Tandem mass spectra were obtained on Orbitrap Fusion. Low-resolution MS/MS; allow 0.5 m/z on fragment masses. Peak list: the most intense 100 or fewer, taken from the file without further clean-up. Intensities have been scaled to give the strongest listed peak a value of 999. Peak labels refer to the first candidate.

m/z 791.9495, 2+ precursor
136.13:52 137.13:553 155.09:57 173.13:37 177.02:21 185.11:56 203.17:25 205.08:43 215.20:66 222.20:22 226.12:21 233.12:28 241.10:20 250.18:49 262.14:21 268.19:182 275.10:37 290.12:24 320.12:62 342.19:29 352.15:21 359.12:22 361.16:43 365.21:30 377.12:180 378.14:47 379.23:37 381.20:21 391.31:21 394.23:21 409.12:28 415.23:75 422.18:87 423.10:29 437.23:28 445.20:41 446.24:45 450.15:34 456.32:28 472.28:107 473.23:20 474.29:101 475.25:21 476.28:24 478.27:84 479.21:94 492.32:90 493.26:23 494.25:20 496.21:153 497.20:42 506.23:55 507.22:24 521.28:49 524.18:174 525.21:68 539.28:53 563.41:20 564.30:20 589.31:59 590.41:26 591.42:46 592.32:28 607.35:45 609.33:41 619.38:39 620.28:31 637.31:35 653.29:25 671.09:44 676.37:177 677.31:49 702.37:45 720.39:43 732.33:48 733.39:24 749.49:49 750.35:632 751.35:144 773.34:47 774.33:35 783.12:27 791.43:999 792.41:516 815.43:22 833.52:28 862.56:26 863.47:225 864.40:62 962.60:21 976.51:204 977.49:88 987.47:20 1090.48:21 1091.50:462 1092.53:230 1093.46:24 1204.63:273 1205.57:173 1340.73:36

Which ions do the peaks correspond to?
y1 +R[Label:13C(6)15N(4)]	185.11
y4 +PQE	539.28
y5 +N	653.29
y6 +P	750.35
y7 +I	863.47
y8 +I	976.51
y9 +D	1091.50
y10 +I	1204.63
y11 +K[Label:13C(6)15N(2)]	1340.73
b3 +ELK[Label:13C(6)15N(2)]	379.23
b4 +I	492.32
b5 +D	607.35
b6 +I	720.39
b7 +I	833.52
y4-H2O	521.28
y6-H2O	732.33
b3-H2O	361.16
b4-H2O	474.29
b5-H2O	589.31
b6-H2O	702.37
b7-H2O	815.43
a2	215.20
b4 13C	493.26
y6 13C	751.35
y7 13C	864.40
y8 13C	977.49
y9 13C	1092.53
y10 13C	1205.57

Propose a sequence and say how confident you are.
- ELK[Label:13C(6)15N(2)]IDIIPNPQER[Label:13C(6)15N(4)]: 0.99

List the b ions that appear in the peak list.
b3, b4, b5, b6 and b7.

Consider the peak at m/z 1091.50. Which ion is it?
The signal at m/z 1091.50 is annotated y9: the last 9 residues (DIIPNPQER), charge 1+.

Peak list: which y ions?
y1, y4, y5, y6, y7, y8, y9, y10 and y11.